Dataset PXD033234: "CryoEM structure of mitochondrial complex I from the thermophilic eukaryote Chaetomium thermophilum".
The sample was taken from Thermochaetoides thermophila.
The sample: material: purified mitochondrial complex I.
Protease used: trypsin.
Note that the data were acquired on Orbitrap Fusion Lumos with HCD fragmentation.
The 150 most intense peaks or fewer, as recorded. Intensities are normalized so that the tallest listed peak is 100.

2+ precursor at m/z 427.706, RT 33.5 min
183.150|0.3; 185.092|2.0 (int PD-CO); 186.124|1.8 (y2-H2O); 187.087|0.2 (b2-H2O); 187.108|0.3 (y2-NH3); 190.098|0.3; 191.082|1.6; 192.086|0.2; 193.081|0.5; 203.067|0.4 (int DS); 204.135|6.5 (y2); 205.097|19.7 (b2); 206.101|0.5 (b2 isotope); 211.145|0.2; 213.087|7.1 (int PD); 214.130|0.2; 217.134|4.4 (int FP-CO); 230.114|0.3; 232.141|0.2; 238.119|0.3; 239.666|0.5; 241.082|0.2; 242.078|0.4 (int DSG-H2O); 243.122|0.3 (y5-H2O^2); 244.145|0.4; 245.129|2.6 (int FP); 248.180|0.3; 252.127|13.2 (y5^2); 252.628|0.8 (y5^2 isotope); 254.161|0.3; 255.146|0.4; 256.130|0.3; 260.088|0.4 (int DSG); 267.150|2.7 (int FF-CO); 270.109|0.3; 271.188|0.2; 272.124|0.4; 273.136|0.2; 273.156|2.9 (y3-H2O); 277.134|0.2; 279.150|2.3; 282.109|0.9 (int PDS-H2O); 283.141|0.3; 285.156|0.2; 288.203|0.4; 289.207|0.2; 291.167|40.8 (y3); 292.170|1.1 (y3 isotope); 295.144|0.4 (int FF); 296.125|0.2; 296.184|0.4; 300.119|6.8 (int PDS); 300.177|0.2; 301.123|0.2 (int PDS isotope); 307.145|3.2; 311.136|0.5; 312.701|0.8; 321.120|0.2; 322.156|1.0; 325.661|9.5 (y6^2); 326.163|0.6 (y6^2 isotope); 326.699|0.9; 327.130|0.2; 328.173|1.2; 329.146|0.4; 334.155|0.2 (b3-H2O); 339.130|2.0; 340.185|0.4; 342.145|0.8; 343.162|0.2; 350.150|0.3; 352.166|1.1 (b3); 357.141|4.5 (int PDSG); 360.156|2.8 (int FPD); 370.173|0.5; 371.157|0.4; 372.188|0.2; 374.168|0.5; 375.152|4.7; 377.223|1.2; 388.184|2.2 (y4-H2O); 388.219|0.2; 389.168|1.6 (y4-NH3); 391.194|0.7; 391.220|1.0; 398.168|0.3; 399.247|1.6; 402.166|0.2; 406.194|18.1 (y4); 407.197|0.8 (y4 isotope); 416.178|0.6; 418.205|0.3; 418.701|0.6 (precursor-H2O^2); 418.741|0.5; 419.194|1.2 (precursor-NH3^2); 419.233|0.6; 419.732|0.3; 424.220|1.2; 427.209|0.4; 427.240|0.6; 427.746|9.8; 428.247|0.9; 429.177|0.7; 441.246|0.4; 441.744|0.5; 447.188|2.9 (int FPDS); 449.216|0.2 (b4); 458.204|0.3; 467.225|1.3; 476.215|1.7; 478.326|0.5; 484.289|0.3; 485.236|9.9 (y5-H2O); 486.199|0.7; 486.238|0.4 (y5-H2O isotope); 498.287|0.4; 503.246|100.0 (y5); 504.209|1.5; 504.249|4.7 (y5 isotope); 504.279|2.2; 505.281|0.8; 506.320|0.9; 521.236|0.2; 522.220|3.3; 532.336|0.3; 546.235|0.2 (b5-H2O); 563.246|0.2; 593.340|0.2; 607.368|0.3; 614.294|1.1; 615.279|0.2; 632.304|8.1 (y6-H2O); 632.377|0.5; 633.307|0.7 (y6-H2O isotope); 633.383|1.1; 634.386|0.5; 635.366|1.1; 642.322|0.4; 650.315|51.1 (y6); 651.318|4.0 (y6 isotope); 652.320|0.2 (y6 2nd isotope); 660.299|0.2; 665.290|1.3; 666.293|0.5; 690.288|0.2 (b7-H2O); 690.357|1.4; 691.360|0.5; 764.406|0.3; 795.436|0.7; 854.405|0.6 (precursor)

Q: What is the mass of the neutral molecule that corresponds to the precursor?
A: Computed: 853.397 Da. Method: (m/z − 1.00728) × 2.

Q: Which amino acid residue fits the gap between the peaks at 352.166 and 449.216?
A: The spacing of 97.050 matches proline (P), whose residue mass is 97.053.

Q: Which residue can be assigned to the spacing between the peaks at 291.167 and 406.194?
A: A difference of 115.027 is observed; it matches aspartate (D), residue mass 115.027.

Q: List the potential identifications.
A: GFFPDSGK
Estimated probability: 99%
Next best: -

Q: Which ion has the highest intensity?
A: m/z 503.246 corresponds to y5, i.e. the last 5 residues (PDSGK), charge 1+.

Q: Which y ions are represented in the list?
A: y2, y3, y4, y5 and y6.